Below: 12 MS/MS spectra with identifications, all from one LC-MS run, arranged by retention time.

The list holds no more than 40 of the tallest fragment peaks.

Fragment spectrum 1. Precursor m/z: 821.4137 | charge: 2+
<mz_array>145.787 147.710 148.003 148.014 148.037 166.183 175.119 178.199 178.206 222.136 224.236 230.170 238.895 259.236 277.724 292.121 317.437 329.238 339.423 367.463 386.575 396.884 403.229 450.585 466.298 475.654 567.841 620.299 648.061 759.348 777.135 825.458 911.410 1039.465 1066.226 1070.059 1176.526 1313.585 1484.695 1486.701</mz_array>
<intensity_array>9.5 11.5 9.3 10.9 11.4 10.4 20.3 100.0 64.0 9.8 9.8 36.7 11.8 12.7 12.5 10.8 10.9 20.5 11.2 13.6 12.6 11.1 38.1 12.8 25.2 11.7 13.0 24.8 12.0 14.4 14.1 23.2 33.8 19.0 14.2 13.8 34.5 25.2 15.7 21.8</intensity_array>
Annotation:
175.12	y1
230.17	cleaved tag
329.24	b1
403.23	y3
466.30	b2
620.30	b8++
911.41	y7
1039.47	y8
1176.53	y9
1313.59	y10
Candidate: [+229.1629]-VHHQTYEDIDR
Probability correct: 0.99
Runners-up: none

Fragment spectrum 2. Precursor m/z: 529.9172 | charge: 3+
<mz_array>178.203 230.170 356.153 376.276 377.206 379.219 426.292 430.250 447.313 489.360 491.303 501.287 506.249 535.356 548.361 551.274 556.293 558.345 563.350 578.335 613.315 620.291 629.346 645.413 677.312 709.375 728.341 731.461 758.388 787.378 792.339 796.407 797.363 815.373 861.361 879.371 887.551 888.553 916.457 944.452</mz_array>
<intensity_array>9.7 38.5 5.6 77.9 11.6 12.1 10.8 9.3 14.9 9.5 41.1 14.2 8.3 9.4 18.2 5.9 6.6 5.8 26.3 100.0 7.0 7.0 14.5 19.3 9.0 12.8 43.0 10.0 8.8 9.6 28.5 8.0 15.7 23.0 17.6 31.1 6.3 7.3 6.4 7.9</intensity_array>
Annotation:
230.17	cleaved tag
376.28	y1
377.21	b1
491.30	y2
506.25	b2
556.29	b3-CH4SO
578.34	y3
613.32	b4-CH4SO
620.29	b3
677.31	b4
709.38	y4
728.34	b5-CH4SO
792.34	b5
796.41	y5
815.37	b6-CH4SO
861.36	b6-H2O
879.37	b6
Candidate: [+229.1629]-M[+15.9949]ENGDSMSDK[+229.1629]
Probability correct: 0.99
Runners-up: none
Another precursor seems to contribute: [+229.1629]-AEAQEGEPTAK[+229.1629] [z=3] - b2 430.25, y2 447.31, b3 501.29, y3 548.36, b4 629.35, y4 645.41, b5 758.39, b7 944.45

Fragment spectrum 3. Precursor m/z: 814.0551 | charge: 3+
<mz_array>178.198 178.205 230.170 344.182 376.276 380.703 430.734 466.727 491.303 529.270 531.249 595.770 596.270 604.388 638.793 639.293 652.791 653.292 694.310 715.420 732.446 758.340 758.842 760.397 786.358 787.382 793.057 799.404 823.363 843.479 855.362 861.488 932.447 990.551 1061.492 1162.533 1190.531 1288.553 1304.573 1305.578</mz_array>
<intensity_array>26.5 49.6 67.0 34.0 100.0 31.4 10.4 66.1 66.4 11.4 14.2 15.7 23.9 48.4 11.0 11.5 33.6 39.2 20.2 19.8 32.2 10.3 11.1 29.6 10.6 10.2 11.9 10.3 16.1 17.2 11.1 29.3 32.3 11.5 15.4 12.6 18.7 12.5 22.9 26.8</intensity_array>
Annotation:
230.17	cleaved tag
376.28	y1
380.70	b4++
466.73	b6++
491.30	y2
531.25	b7++
595.77	b8++
604.39	y3
652.79	b9++
653.29	b9++ M+1
715.42	y4-NH3
732.45	y4
760.40	b4
799.40	b5-H2O
843.48	y5-H2O
861.49	y5
932.45	b6
1061.49	b7
1162.53	a8
1190.53	b8
1304.57	b9
1305.58	b9 M+1
Candidate: [+229.1629]-RVC[+57.0215]DGDEENM[+15.9949]QEQLDK[+229.1629]
Probability correct: 0.99
Runners-up: none

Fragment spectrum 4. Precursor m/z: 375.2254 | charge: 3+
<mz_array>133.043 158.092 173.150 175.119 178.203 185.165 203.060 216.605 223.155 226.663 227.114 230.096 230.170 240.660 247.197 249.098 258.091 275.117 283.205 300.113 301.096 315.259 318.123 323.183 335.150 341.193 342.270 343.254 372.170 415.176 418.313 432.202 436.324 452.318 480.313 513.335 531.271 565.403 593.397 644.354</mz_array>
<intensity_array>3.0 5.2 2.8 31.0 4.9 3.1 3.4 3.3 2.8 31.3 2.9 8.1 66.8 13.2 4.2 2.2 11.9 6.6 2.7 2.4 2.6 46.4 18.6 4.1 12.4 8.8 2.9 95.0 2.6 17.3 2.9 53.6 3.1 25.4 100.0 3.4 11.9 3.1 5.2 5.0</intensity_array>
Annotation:
133.04	immonium C(cam)
158.09	y1-NH3
175.12	y1
216.61	y3++
230.10	int. PC[+57.0215]-CO
230.17	cleaved tag
240.66	b2++
258.09	int. PC[+57.0215]
315.26	a1
318.12	y2-NH3
335.15	y2
343.25	b1
415.18	y3-NH3
432.20	y3
452.32	a2
480.31	b2
531.27	y4
565.40	a3
593.40	b3
644.35	y5
Candidate: [+229.1629]-IHLVPC[+57.0215]R
Probability correct: 0.99
Runners-up: none

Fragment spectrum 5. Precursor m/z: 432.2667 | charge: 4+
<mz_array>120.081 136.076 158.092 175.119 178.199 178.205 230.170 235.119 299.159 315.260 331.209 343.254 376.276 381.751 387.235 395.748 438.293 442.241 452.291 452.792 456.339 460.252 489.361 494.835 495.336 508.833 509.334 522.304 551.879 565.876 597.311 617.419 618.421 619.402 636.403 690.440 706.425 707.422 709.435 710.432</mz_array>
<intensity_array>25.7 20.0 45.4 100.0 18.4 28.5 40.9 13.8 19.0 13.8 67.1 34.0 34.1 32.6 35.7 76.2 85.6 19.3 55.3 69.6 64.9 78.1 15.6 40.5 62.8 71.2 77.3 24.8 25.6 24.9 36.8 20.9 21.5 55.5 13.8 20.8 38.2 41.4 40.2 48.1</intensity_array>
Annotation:
158.09	y1-NH3
175.12	y1
230.17	cleaved tag
299.16	y5++
331.21	y3
387.24	b5-NH3++
395.75	b5++
442.24	y4-H2O
452.29	b6++
460.25	y4
508.83	b7++
509.33	b7++ M+1
597.31	y5
636.40	b4-NH3
Candidate: [+229.1629]-GLRPHLLIHEGVR
Probability correct: 0.99
Runners-up: none

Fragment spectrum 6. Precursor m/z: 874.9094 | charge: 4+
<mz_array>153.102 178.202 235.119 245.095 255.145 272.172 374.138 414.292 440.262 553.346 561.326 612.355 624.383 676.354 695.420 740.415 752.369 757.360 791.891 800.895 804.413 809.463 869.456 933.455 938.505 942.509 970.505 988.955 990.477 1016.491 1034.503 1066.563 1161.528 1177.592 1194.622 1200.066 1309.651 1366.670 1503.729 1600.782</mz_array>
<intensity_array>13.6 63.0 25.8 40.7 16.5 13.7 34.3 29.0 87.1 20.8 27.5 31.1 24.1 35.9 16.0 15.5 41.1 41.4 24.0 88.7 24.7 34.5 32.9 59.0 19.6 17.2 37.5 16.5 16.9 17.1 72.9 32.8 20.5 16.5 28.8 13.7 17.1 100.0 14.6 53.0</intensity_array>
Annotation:
235.12	int. PH
245.10	int. PM[+15.9949]
255.15	y2-NH3
272.17	y2
374.14	int. PM[+15.9949]E
414.29	b2
440.26	y4
553.35	y5
561.33	b3
612.36	b4-CH4SO
624.38	y6
676.35	b4
695.42	y7
740.42	b5-CH4SO
752.37	y14++
791.89	y15-H2O++
800.90	y15++
804.41	b5
809.46	y8
869.46	b6-CH4SO
933.46	b6
938.51	y9
970.51	b7-CH4SO
988.96	y19++
1016.49	b7-H2O
1034.50	b7
1066.56	y10
1177.59	y11-NH3
1194.62	y11
1309.65	y12
1366.67	y13
1503.73	y14
1600.78	y15
Candidate: [+229.1629]-LAM[+15.9949]DQETPM[+15.9949]EISSSDPHGDQQENAALPAPR
Probability correct: 0.99
Runners-up: none

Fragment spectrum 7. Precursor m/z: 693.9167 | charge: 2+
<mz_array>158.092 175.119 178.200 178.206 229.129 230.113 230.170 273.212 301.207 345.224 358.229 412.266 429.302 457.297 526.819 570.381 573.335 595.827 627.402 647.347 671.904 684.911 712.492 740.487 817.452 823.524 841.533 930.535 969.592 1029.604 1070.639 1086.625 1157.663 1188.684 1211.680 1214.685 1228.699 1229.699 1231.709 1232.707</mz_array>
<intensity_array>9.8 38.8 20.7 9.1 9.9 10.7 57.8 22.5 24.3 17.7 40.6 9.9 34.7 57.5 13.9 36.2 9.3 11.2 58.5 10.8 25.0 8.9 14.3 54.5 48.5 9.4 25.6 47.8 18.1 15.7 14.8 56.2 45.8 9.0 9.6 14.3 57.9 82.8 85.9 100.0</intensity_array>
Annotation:
158.09	y1-NH3
175.12	y1
229.13	y2-NH3
230.11	int. TQ
230.17	cleaved tag
273.21	a1
301.21	b1
358.23	b2
429.30	a3
457.30	b3
570.38	b4
627.40	b5
647.35	y6
684.91	p-H2O++
712.49	a6
740.49	b6
817.45	y8
823.52	b7-H2O
841.53	b7
930.54	y9
969.59	b8
1029.60	y10
1070.64	b9
1086.63	y11
Candidate: [+229.1629]-AGVIGLTQTAAR
Probability correct: 0.99
Runners-up: none

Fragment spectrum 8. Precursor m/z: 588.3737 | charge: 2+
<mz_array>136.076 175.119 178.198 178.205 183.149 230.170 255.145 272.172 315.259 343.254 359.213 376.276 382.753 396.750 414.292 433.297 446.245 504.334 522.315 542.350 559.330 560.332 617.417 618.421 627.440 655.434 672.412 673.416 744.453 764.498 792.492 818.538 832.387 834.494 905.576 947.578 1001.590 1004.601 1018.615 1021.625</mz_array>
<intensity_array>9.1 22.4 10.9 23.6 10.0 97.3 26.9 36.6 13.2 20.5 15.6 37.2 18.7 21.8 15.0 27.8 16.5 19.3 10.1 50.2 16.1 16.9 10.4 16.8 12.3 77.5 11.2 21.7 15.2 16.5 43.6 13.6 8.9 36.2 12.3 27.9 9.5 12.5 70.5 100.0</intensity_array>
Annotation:
230.17	cleaved tag
359.21	b1
376.28	y1
433.30	y2
446.25	b2
504.33	y3
559.33	b3
617.42	y4
672.41	b4
Candidate: [+229.1629]-ESLLAGK[+229.1629]
Probability correct: 0.90
Runners-up: none
Another precursor seems to contribute: [+229.1629]-LAQIHIPR [z=2] - y1 175.12, y2 272.17, b2 414.29, y4 522.32, b3 542.35, b4 655.43, b5 792.49, y7 834.49, b6 905.58

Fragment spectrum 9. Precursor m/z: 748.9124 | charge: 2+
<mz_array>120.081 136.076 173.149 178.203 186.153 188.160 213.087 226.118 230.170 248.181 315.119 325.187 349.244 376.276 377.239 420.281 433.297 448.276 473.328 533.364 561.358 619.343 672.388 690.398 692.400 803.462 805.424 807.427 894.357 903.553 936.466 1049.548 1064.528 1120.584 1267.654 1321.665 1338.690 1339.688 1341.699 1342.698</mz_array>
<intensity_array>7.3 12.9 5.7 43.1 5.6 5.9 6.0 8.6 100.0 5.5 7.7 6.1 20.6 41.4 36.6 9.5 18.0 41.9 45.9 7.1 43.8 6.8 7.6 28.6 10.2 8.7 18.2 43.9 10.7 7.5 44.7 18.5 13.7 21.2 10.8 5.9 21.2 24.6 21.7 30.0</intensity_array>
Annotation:
120.08	immonium F
230.17	cleaved tag
349.24	a1
376.28	y1
377.24	b1
420.28	a2
433.30	y2
448.28	b2
533.36	a3
561.36	b3
672.39	y4-H2O
690.40	y4
692.40	b4
805.42	y5
807.43	b5
936.47	b6
1049.55	y7
1064.53	b7
1120.58	y8
Candidate: [+229.1629]-FALMDEQGK[+229.1629]
Probability correct: 0.99
Runners-up: none

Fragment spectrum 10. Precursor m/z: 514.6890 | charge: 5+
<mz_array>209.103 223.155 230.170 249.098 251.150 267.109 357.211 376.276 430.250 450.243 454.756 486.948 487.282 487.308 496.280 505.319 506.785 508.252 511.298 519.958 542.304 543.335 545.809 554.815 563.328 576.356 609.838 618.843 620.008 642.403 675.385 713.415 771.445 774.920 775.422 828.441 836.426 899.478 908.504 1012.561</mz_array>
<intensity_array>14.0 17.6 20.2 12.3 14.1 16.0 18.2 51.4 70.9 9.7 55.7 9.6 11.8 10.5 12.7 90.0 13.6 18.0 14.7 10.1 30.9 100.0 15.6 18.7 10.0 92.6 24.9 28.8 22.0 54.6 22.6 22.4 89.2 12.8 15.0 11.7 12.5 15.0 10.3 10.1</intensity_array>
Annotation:
209.10	int. HA
223.16	int. HI-CO
230.17	cleaved tag
249.10	int. EH-H2O
251.15	int. HI
267.11	int. EH
357.21	y4++
376.28	y1
430.25	b2
450.24	y6++
454.76	b6++
487.31	y2-H2O
496.28	b11+++
505.32	y2
506.79	y7++
511.30	b7++
519.96	b12+++
542.30	y8++
543.34	b3
545.81	b8-H2O++
554.82	b8++
576.36	y3
609.84	b9-H2O++
618.84	b9++
642.40	b4
675.39	b10++
713.42	y4
771.45	b5
774.92	y12++
775.42	y12++ M+1
828.44	y5
899.48	y6
908.50	b6
1012.56	y7
Candidate: [+229.1629]-AELVEHISQLHALADHAEK[+229.1629]
Probability correct: 0.99
Runners-up: none

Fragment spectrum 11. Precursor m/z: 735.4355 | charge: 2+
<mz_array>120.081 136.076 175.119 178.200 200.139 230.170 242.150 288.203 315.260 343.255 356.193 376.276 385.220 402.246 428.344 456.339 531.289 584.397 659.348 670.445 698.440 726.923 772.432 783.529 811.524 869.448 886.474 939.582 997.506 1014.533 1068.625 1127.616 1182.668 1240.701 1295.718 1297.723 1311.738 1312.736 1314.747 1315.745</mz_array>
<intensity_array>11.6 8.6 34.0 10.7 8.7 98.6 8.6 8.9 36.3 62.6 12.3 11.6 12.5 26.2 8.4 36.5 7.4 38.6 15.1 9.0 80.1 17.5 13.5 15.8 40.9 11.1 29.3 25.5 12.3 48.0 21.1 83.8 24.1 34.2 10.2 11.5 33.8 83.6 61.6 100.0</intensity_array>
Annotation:
175.12	y1
230.17	cleaved tag
242.15	int. LQ
288.20	y2
315.26	a1
343.26	b1
356.19	int. LQN
385.22	y3-NH3
402.25	y3
428.34	a2
456.34	b2
531.29	y4
584.40	b3
659.35	y5
670.45	a4
698.44	b4
726.92	p-NH3++
772.43	y6
783.53	a5
811.52	b5
869.45	y7-NH3
886.47	y7
939.58	b6
997.51	y8-NH3
1014.53	y8
1068.63	b7
1127.62	y9
1182.67	b8
Candidate: [+229.1629]-LLQNIQENIR
Probability correct: 0.99
Runners-up: none

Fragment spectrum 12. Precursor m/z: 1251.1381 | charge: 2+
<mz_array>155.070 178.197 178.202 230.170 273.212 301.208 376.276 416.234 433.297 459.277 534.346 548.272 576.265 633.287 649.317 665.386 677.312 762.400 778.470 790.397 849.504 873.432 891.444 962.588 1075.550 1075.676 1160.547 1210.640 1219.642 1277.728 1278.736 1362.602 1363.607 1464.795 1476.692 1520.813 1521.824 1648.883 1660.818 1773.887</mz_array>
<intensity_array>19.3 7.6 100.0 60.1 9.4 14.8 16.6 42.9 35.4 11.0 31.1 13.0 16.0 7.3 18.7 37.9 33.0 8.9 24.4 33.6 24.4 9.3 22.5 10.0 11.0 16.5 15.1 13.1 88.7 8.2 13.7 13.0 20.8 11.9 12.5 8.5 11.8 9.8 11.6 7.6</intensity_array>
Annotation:
230.17	cleaved tag
273.21	a1
301.21	b1
376.28	y1
416.23	b2
433.30	y2
534.35	y3
548.27	a3
576.27	b3
649.32	a4
665.39	y4
677.31	b4
762.40	a5
778.47	y5
790.40	b5
849.50	y6
873.43	b6-H2O
891.44	b6
962.59	y7
1075.68	y8
1160.55	b9-CH4SO
1277.73	y10
1362.60	b11-CH4SO
1363.61	b11-CH4SO M+1
Candidate: [+229.1629]-ADC[+57.0215]TITM[+15.9949]ADSDLLALMTGK[+229.1629]
Probability correct: 0.99
Runners-up: none

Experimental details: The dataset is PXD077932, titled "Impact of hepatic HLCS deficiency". Species of origin: Mus musculus. Liver lysed in 8 M urea/TEAB, digested with LysC and trypsin, TMT 10-plex labelled, basic pH reverse-phase fractionation into 24 fractions, each run 2 h on Easy nLC 1200 with Orbitrap Fusion Lumos, HCD MS2. Recorded for this sample: run type: fraction series; material: liver; genotype: Hlcs floxed; time: 24 h fasted; tmt mix: eGFP-injected control and iCre-injected Hlcs liver knockout; fraction: 8. enzyme=trypsin. Spectra were acquired by HCD fragmentation; the instrument was Orbitrap Fusion Lumos.